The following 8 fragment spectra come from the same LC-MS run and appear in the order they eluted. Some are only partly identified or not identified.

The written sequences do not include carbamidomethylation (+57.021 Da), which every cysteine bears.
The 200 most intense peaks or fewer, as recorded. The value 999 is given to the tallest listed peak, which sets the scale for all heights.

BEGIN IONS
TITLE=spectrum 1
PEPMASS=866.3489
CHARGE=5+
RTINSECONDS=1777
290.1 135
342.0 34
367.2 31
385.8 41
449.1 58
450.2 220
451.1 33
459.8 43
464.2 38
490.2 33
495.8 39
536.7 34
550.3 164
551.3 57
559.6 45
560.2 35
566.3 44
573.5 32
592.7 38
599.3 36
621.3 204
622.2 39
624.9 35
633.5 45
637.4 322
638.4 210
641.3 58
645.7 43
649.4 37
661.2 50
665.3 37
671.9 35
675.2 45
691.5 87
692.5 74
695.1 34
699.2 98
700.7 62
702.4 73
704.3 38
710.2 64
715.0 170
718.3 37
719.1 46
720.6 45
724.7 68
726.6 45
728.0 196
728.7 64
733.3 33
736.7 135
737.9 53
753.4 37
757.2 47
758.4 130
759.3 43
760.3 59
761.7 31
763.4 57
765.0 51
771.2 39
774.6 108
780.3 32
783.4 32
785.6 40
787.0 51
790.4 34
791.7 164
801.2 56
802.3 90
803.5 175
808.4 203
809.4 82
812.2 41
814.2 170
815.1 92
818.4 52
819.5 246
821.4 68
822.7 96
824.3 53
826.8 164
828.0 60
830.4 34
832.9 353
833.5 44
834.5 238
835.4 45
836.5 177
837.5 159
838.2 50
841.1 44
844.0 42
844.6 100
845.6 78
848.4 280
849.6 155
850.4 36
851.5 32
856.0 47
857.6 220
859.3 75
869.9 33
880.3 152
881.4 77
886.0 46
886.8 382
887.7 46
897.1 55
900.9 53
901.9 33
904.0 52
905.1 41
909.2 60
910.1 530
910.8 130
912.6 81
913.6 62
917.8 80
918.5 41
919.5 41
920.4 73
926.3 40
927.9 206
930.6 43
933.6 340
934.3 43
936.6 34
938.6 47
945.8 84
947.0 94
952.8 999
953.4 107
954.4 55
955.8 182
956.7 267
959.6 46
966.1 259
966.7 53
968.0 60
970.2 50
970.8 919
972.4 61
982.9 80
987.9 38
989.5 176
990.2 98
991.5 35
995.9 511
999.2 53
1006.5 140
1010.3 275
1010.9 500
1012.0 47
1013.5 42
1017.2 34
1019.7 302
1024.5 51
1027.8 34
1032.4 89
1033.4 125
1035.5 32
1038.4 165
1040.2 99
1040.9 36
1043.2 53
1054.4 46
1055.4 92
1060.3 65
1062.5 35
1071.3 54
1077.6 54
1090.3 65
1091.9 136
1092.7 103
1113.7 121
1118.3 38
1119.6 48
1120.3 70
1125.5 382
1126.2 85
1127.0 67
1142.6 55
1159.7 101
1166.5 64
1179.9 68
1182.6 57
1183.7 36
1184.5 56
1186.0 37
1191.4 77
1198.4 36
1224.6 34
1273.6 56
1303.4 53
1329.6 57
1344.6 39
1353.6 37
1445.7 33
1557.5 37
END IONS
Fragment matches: 449.1 (y4); 550.3 (y5); 621.3 (y6); 758.4 (y7); 989.5 (y9); 1273.6 (y12); 637.4 (y12^2); 832.9 (y22^3); 910.1 (y24^3); 933.6 (y25^3); 952.8 (y26^3); 995.9 (y27^3); 1125.5 (y30^3); 290.1 (b2); 450.2 (b3); 661.2 (b6); 718.3 (b7); 1055.4 (b10); 736.7 (b13^2); 836.5 (b16^2); 1113.7 (b30^3); 451.1 (b3 isotope); 551.3 (y5 isotope); 622.2 (y6 isotope); 759.3 (y7 isotope)
Suggested sequence: CECGPGGHVTCQEGAACGPHEECRLEDGVQACHATGCGR with an M+1 precursor (prob. 80%); alternatively CECGPGGHVTCQ(deam)EGAACGPHEECRLEDGVQACHATGCGR (prob. 5%)
A deamidated peptide is hard to tell from a heavier isotope of the unmodified one.
Observed mass: 4326.708 Da (M+1 peak)

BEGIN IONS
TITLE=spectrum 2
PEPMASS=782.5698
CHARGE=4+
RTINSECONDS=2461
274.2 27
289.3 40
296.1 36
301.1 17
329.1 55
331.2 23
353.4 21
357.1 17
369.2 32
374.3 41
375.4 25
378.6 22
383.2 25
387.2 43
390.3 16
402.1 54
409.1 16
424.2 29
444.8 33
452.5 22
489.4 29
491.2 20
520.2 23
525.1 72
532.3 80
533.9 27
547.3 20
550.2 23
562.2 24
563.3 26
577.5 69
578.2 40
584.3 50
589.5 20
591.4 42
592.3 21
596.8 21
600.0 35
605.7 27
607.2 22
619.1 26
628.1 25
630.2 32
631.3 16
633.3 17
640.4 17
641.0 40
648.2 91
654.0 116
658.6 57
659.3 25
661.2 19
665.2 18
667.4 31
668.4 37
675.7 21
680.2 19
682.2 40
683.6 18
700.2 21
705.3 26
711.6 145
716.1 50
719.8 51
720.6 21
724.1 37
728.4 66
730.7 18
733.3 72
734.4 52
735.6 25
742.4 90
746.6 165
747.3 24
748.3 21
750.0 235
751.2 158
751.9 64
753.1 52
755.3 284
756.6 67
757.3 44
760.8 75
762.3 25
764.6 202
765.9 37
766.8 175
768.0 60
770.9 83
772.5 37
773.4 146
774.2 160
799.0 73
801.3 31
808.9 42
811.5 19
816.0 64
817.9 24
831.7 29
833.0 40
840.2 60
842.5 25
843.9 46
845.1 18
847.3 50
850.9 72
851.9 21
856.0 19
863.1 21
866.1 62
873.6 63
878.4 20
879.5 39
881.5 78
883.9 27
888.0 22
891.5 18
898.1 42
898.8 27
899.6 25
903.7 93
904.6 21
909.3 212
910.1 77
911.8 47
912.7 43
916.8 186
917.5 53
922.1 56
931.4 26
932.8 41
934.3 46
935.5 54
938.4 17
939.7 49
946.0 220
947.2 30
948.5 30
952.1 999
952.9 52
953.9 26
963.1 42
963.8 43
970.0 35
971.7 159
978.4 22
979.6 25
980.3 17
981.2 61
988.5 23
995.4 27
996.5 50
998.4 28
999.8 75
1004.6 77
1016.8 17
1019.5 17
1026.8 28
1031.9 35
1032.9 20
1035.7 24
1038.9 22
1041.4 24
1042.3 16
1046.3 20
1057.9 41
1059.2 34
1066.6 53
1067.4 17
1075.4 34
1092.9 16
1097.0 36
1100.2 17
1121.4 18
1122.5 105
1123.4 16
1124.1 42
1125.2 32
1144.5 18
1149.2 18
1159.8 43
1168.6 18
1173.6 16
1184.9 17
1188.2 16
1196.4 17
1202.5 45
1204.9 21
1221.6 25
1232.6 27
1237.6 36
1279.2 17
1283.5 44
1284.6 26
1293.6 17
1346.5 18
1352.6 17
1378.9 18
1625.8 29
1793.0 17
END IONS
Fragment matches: 591.4 (y5); 532.3 (y9^2); 916.8 (y15^2); 750.0 (y19^3); 909.3 (y23^3); 952.1 (y25^3); 274.2 (b2); 331.2 (b3); 402.1 (b4); 562.2 (b5); 733.3 (b7); 995.4 (b9); 903.7 (y23-18^3 or y23-17^3); 592.3 (y5 isotope)
Suggested sequence: LCGACGNFDGDQTN(deam)DWHDSQEKPAM(ox)EK (prob. 40%); alternatively LCGACGN(deam)FDGDQTNDWHDSQEKPAM(ox)EK (prob. 30%); alternatively LCGACGNFDGDQTNDWHDSQEKPAM(ox)EK with an M+1 precursor (prob. 20%)
Observed mass: 3126.250 Da

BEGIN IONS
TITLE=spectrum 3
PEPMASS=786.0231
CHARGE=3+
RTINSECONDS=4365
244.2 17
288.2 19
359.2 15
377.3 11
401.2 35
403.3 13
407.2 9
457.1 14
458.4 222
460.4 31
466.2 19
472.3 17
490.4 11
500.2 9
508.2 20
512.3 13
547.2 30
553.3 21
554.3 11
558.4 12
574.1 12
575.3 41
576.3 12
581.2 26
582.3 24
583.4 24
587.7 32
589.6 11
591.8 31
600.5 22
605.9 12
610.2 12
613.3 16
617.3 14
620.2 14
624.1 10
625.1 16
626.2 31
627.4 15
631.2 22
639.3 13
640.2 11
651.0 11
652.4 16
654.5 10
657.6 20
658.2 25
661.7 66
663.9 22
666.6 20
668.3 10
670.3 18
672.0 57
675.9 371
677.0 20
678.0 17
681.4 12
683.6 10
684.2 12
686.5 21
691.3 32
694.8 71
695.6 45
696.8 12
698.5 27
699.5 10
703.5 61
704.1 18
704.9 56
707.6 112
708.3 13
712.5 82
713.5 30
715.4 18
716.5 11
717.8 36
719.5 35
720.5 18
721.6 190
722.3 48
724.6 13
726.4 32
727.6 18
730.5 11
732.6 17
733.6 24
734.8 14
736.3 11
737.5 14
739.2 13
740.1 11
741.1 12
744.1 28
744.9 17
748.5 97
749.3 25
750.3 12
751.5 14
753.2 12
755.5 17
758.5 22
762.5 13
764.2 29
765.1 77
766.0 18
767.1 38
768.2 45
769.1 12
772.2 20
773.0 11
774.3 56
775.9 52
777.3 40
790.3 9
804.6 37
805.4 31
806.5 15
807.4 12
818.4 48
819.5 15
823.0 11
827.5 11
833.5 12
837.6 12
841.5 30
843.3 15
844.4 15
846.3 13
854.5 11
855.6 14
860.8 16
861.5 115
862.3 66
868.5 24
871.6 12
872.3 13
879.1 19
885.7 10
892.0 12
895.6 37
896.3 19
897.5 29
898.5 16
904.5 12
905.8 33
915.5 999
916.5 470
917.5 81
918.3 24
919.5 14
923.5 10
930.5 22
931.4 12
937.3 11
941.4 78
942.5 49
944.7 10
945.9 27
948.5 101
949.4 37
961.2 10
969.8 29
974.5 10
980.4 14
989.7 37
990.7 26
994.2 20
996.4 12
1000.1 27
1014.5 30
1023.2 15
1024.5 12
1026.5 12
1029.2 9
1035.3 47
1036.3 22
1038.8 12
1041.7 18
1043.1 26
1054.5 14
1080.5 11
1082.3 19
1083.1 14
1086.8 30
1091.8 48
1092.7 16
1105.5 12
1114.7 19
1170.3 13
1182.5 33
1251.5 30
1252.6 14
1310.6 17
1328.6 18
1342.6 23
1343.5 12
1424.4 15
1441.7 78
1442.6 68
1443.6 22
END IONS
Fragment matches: 460.4 (y4); 575.3 (y5); 703.5 (y6); 818.4 (y7); 915.5 (y8); 458.4 (y8^2); 1014.5 (y9); 704.9 (y12^2); 748.5 (y13^2); 841.5 (y15^2); 1043.1 (y18^2); 861.5 (b8); 948.5 (b9); 1182.5 (b11); 591.8 (b11^2); 1342.6 (b12); 1441.7 (b13); 721.6 (b13^2); 897.5 (y8-18); 930.5 (b9-18); 712.5 (b13-18^2); 576.3 (y5 isotope); 819.5 (y7 isotope); 862.3 (b8 isotope); 898.5 (y8-18 isotope); 916.5 (y8 isotope); 931.4 (b9-18 isotope); 949.4 (b9 isotope); 1343.5 (b12 isotope); 1442.6 (b13 isotope)
Suggested sequence: GLTFQQN(deam)ASSM(ox)CVPDQDTAIR (prob. 80%); alternatively GLTFQQ(deam)NASSM(ox)CVPDQDTAIR (prob. 15%)
Localization is not certain.
Observed mass: 2355.047 Da

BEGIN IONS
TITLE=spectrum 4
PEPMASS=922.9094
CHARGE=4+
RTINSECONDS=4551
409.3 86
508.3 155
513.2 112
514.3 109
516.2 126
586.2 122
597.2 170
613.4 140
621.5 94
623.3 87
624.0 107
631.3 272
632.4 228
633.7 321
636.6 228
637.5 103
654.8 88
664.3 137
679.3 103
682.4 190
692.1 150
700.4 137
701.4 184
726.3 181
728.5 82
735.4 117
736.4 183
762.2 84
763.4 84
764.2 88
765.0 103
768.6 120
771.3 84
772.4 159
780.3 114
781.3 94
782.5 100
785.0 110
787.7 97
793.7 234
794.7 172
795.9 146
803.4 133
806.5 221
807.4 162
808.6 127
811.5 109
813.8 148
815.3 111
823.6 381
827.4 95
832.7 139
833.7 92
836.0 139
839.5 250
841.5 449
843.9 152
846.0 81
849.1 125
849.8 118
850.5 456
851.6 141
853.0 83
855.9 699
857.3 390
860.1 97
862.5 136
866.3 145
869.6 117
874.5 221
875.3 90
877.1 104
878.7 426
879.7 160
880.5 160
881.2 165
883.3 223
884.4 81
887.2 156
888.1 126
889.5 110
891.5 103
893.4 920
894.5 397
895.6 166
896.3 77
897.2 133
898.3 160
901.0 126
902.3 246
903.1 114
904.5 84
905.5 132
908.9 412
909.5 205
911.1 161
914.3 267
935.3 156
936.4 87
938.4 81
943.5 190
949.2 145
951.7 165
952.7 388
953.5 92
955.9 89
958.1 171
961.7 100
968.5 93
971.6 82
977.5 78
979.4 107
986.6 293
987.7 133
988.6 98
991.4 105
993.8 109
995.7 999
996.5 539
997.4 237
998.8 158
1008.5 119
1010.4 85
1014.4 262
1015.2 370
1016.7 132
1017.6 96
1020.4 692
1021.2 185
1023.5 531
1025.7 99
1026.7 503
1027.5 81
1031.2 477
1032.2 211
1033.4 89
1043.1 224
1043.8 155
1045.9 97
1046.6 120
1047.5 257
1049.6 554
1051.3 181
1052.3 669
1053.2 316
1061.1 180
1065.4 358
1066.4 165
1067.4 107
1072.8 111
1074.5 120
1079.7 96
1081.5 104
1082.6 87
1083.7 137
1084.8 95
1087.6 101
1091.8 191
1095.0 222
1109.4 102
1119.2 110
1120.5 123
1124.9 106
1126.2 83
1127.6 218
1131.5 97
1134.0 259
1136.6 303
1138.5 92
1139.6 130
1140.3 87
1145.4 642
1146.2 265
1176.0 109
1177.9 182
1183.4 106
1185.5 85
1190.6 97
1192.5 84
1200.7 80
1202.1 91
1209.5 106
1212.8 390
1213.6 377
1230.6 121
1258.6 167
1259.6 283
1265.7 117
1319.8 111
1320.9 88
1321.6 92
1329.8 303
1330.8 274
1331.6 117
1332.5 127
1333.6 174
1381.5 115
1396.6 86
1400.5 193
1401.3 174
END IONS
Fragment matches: 409.3 (y3); 508.3 (y4); 621.5 (y5); 736.4 (y6); 1265.7 (y11); 823.6 (y14^2); 952.7 (y16^2); 995.7 (y17^2); 1052.3 (y18^2); 1145.4 (y19^2); 1319.8 (y22^2); 1020.4 (y25^3); 631.3 (b5); 893.4 (b14^2); 958.1 (b15^2); 1212.8 (b19^2); 1329.8 (b21^2); 1200.7 (y20-18^2)
Suggested sequence: YKDHSPCYGYQWLSEEHQDAYHSAN(deam)LVFSR (prob. 85%)
Observed mass: 3687.608 Da

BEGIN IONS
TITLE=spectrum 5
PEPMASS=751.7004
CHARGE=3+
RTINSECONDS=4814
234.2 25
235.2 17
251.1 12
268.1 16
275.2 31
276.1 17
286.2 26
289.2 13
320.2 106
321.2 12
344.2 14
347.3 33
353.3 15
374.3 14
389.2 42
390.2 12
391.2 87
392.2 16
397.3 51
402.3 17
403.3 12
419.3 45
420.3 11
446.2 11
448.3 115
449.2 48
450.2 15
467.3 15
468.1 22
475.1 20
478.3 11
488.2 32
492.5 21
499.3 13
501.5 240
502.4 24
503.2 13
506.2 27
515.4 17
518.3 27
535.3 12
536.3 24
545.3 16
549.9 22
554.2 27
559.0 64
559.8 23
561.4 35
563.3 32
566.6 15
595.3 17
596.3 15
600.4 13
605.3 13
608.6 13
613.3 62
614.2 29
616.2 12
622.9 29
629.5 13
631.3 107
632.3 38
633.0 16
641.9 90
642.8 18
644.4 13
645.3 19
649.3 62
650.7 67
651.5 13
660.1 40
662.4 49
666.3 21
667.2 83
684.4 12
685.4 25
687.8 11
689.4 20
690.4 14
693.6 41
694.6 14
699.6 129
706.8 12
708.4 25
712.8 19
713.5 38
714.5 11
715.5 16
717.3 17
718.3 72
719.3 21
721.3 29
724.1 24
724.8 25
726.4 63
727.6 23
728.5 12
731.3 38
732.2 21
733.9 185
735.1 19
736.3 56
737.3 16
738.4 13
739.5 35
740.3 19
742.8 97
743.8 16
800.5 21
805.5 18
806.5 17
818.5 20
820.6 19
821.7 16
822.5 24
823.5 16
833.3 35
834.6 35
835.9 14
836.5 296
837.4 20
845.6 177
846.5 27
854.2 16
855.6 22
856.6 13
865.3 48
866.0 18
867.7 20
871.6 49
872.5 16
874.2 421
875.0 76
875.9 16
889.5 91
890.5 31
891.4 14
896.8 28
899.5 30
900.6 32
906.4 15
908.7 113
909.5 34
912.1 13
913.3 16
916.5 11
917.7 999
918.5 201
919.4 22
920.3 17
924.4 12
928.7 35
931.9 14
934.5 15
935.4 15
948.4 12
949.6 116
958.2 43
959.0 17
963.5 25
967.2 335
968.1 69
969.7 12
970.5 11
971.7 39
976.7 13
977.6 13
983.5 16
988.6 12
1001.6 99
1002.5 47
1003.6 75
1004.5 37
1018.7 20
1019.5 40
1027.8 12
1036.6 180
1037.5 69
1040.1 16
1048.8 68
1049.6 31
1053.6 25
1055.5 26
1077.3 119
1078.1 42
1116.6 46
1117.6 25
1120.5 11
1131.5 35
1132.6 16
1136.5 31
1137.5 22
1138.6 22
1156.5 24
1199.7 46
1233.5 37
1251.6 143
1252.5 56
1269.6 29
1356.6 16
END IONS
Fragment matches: 397.3 (y3); 613.3 (y5); 726.4 (y6); 1001.6 (y8); 501.5 (y8^2); 1116.6 (y9); 845.6 (y14^2); 874.2 (y15^2); 917.7 (y16^2); 967.2 (y17^2); 1077.3 (y19^2); 320.2 (b3); 419.3 (b4); 506.2 (b5); 563.3 (b6); 1136.5 (b11); 1251.6 (b12); 908.7 (y16-18^2); 391.2 (a4); 699.6 (y18^3 or b13^2); 836.5 (y7-18 or y14-18^2); 420.3 (b4 isotope); 614.2 (y5 isotope); 727.6 (y6 isotope); 1002.5 (y8 isotope); 1117.6 (y9 isotope); 1137.5 (b11 isotope); 1252.5 (b12 isotope)
Suggested sequence: VGYVSGWGQSDN(deam)FKLTDHLK with an M+1 precursor (prob. 45%); alternatively VGYVSGWGQ(deam)SDN(deam)FKLTDHLK (prob. 40%)
A deamidated peptide is hard to tell from a heavier isotope of the unmodified one.
Observed mass: 2252.079 Da (M+1 peak)

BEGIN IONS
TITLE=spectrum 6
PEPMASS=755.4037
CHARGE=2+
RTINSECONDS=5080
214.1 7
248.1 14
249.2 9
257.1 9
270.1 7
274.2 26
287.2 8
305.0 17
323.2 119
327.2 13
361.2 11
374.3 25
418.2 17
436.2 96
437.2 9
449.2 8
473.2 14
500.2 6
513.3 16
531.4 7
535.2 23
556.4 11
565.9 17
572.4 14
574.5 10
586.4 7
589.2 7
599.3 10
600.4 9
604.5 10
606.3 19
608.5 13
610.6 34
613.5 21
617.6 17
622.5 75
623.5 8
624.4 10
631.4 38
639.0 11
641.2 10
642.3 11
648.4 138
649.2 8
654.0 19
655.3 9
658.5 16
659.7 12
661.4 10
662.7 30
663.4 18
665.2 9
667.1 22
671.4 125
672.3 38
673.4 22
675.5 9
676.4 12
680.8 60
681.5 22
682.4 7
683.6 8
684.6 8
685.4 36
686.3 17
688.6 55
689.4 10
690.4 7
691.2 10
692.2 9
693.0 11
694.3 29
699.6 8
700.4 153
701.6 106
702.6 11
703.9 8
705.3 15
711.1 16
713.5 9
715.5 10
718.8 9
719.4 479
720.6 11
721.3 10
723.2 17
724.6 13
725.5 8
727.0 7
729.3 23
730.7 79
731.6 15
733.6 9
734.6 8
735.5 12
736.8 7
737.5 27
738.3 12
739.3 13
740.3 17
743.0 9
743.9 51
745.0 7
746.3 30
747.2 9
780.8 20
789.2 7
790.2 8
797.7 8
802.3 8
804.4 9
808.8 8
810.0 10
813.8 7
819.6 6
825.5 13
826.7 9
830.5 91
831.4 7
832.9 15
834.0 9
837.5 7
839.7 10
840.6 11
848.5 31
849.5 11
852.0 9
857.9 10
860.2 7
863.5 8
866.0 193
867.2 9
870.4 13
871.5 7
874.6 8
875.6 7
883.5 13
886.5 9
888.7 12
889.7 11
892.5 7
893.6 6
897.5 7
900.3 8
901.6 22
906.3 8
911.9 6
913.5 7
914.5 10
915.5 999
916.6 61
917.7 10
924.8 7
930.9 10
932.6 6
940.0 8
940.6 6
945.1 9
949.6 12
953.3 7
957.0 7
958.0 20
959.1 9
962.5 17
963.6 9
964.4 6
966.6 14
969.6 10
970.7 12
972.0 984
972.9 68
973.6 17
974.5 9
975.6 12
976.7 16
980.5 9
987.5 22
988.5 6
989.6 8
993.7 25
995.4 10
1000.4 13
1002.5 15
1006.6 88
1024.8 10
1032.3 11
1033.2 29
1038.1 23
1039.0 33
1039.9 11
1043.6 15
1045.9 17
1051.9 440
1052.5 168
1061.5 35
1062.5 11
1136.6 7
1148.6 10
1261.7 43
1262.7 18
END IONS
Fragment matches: 374.3 (b4); 685.4 (b7); 848.5 (b8); 1061.5 (b10); 1261.7 (b12); 830.5 (b8-18); 746.3 (precursor-18^2); 686.3 (b7 isotope); 831.4 (b8-18 isotope); 849.5 (b8 isotope); 1062.5 (b10 isotope); 1262.7 (b12 isotope)
Suggested sequence: STGKPTLYNVSLVM (prob. 85%)
Observed mass: 1508.793 Da | Specificity: one end was not made by the enzyme

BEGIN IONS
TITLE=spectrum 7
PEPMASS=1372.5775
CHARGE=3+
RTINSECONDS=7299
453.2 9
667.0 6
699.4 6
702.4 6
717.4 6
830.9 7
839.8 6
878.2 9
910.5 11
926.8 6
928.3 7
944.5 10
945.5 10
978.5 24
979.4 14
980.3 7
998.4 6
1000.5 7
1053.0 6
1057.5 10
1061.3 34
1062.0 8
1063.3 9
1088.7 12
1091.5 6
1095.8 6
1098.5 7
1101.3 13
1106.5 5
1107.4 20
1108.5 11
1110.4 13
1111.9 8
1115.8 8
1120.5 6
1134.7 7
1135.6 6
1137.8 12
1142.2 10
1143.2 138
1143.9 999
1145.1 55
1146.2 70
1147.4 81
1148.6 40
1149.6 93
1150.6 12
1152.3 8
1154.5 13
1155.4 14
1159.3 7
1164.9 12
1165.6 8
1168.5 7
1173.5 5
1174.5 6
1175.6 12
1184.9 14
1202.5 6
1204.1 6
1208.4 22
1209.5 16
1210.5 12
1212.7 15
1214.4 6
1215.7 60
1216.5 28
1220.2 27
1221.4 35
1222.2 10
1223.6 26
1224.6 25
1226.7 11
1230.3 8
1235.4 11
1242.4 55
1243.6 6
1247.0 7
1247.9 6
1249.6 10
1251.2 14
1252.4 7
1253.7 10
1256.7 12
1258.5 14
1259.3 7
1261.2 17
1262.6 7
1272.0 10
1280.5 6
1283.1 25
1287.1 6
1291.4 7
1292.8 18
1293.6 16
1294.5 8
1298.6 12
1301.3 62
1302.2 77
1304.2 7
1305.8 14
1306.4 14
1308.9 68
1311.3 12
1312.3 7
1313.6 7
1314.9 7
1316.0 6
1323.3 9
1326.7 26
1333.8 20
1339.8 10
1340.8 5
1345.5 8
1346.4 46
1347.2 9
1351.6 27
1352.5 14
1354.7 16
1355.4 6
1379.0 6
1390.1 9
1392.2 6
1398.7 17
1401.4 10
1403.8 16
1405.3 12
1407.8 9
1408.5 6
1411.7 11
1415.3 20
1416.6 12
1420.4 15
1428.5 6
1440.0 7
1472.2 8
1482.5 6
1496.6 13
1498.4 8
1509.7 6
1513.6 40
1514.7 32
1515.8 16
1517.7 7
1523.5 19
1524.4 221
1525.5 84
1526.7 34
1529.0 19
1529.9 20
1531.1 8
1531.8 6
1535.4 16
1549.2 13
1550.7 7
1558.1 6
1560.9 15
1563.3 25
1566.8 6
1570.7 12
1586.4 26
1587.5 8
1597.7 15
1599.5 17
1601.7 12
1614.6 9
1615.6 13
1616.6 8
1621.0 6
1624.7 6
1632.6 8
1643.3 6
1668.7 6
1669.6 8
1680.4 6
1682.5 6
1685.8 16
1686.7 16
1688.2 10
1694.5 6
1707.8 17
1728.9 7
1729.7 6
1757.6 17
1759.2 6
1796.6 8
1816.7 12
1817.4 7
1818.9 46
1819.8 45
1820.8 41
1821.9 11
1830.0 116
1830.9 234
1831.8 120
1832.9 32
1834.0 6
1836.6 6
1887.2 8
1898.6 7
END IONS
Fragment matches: 978.5 (y7); 1107.4 (y8); 1208.4 (y9); 1215.7 (y20^2); 979.4 (y7 isotope); 1108.5 (y8 isotope); 1209.5 (y9 isotope)
Suggested sequence: CDPTEVELDN(deam)QIVTATQSN(deam)ICDEDSATETCYTYDR (prob. 25%); alternatively CDPTEVELDNQ(deam)IVTATQSN(deam)ICDEDSATETCYTYDR (prob. 20%); alternatively CDPTEVELDNQIVTATQSN(deam)ICDEDSATETCYTYDR with an M+1 precursor (prob. 15%); alternatively CDPTEVELDN(deam)QIVTATQSNICDEDSATETCYTYDR with an M+1 precursor (prob. 10%)
Observed mass: 4114.711 Da

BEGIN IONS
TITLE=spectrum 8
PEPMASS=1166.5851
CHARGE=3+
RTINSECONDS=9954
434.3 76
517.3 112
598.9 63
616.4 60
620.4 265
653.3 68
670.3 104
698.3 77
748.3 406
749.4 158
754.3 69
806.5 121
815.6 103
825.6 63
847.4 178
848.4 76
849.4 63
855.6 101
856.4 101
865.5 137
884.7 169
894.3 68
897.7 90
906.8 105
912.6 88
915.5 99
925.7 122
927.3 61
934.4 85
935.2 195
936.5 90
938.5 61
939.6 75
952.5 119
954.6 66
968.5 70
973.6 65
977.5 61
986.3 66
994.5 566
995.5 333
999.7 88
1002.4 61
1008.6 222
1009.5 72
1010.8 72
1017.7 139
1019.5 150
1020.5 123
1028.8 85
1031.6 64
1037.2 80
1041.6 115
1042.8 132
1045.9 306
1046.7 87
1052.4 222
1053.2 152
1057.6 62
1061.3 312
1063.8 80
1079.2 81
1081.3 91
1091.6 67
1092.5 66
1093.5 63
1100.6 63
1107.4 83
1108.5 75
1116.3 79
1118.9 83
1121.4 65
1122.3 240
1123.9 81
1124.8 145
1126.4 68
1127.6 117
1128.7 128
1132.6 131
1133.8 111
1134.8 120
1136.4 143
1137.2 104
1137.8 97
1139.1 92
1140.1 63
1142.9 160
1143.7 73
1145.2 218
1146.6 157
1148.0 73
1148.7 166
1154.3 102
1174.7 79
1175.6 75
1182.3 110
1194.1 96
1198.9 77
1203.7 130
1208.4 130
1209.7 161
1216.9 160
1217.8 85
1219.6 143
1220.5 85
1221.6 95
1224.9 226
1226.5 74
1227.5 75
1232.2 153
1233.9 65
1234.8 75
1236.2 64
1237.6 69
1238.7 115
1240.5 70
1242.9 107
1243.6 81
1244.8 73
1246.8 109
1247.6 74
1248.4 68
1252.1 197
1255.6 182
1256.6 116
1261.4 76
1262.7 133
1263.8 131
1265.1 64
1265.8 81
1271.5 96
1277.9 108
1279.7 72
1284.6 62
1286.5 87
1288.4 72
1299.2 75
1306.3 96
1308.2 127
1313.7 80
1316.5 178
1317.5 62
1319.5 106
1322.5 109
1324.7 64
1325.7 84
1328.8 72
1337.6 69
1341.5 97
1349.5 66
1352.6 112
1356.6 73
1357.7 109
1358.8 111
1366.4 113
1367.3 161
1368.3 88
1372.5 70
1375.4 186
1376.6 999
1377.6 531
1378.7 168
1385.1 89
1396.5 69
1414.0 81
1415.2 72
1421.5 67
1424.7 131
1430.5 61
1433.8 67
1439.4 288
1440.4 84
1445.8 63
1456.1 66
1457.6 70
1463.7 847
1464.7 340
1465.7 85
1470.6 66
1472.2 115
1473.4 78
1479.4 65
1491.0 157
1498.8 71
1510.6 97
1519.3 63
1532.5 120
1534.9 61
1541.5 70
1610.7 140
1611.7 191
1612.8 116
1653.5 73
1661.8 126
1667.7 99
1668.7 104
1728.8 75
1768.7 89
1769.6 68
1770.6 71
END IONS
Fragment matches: 434.3 (y3); 620.4 (y4); 748.3 (y5); 847.4 (y6); 994.5 (y7); 1279.7 (y10); 1376.6 (y11); 1463.7 (y12); 934.4 (y16^2); 754.3 (b6); 1041.6 (b9); 1356.6 (b12); 815.6 (b14^2); 1728.8 (b15); 915.5 (b16^2); 1017.7 (b18^2); 1061.3 (b19^2); 1145.2 (b21^2); 1252.1 (b23^2); 1325.7 (b24^2); 1375.4 (b25^2); 1439.4 (b26^2); 1532.5 (b27^2); 1661.8 (b29^2); 977.5 (y7-17); 952.5 (b8-18); 1237.6 (b11-18); 1498.8 (b13-18); 749.4 (y5 isotope); 848.4 (y6 isotope); 995.5 (y7 isotope); 1377.6 (y11 isotope); 1464.7 (y12 isotope)
Suggested sequence: EQLNLRESATITCLVTGFSPADVFVQWMQR with an M+1 precursor (prob. 90%)
Observed mass: 3496.733 Da (M+1 peak)

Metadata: Sample origin: Homo sapiens. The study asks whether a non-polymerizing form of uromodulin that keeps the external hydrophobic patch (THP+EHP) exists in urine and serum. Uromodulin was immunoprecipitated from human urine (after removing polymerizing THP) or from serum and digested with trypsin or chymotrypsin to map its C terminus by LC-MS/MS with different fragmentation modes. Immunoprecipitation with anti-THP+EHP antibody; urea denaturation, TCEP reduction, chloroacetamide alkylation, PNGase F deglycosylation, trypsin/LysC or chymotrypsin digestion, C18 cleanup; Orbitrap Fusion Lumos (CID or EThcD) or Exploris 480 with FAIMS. Sample conditions: method: Orbitrap Fusion Lumos, trypsin digest, CID. Digestion enzyme: trypsin. The experiment used CID for fragmentation. The fragment scans are low resolution (about ±0.5 m/z).